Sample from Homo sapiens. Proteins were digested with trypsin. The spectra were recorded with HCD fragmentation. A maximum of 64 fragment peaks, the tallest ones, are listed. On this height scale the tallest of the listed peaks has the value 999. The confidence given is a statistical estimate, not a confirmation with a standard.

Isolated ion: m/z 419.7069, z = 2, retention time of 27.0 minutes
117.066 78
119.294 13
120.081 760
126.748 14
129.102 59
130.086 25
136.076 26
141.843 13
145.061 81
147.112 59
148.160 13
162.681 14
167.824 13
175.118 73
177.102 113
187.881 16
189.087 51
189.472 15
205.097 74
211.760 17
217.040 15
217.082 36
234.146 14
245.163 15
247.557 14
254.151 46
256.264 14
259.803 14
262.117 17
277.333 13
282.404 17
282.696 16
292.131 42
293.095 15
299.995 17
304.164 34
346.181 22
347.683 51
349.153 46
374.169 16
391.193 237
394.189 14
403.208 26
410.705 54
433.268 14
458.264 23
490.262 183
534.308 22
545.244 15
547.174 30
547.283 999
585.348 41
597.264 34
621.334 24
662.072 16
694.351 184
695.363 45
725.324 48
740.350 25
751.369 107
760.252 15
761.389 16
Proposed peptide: SGFGVSER
Chance of being right: 85%
Backbone bonds with an ion: 7 of 7; Precursor neutral mass: 837.399 Da; Order taken from the database: none
Matched peaks: 117.066 is a2, 120.081 is immonium F, 145.061 is b2, 175.118 is y1, 177.102 is int(GF-CO), 189.087 is int(SE-CO), 205.097 is int(GF), 217.082 is int(SE), 262.117 is int(GFG), 292.131 is b3, 304.164 is y2, 347.683 is y6++, 349.153 is b4, 374.169 is y3-NH3, 391.193 is y3, 410.705 is p-H2O++, 490.262 is y4, 547.283 is y5, 694.351 is y6, 751.369 is y7